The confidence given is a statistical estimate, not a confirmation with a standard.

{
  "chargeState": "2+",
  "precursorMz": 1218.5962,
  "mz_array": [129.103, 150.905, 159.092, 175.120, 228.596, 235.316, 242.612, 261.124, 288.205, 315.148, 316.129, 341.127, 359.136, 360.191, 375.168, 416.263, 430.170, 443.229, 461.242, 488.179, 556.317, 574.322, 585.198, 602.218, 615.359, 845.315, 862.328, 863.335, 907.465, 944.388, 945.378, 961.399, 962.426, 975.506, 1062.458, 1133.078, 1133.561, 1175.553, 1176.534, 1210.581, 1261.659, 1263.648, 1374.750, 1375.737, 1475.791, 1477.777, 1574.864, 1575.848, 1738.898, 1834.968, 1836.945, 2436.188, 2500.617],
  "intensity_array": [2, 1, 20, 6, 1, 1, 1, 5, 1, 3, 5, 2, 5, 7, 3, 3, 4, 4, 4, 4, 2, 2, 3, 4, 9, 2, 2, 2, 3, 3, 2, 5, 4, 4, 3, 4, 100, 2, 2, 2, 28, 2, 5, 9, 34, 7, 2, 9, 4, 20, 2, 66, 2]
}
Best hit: GDWENPYVTLKPEYEAQQIR
Match confidence: confident
PTMs: none | Molecular formula: C110H162N28O35 | Calculated monoisotopic mass: 2435.1757 Da | Bonds covered: 13 of 19 | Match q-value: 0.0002 | Source protein: Isoleucine--tRNA ligase (ileS, Q45477) | Location: 147-166 | Precursor neutral mass: 2435.178 Da
Marked peaks: 175.120 y1, 288.205 y2, 416.263 y3, 615.359 y5, 907.465 y7, 1133.561 y9, 1261.659 y10, 1374.750 y11, 1475.791 y12, 1574.864 y13, 1834.968 y15, 359.136 b3, 488.179 b4, 602.218 b5, 862.328 b7, 961.399 b8, 1062.458 b9, 1175.553 b10, 341.127 b3-18, 585.198 b5-17, 845.315 b7-17, 944.388 b8-17, 2436.188 p, 261.124 internal PY, 316.129 internal WE, 360.191 internal PYV, 375.168 internal NPY, 461.242 internal PYVT, 574.322 internal PYVTL, 159.092 Imm-W, 863.335 b7 M+1

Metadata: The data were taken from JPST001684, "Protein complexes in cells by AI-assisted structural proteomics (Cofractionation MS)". This sample is of Bacillus subtilis subsp. subtilis str. 168 origin. The proteins had been digested by trypsin. Recorded on Q Exactive.